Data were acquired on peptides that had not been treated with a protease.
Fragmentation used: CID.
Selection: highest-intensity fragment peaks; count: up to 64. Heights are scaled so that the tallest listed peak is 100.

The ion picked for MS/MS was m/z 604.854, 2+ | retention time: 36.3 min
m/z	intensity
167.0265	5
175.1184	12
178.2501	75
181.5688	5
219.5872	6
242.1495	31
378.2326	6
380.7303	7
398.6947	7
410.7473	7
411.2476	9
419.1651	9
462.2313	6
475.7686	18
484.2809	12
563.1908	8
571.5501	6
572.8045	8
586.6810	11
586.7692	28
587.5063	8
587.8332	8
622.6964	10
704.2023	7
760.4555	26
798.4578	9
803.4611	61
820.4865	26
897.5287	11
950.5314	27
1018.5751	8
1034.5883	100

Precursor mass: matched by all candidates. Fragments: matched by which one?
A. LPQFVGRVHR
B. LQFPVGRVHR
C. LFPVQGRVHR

B, namely LQFPVGRVHR. b and y ions that find a matching peak: 5 for A, 9 for B and 5 for C.

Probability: 99%
Explained peaks: 1034.5883: b9+, 803.4611: y7-NH3+, 242.1495: b2+, 950.5314: y8-NH3+, 820.4865: y7+, 475.7686: y8-NH3++, 484.2809: y8++, 175.1184: y1+, 897.5287: b8+, 798.4578: b7+, 411.2476: y3+, 410.7473: y7++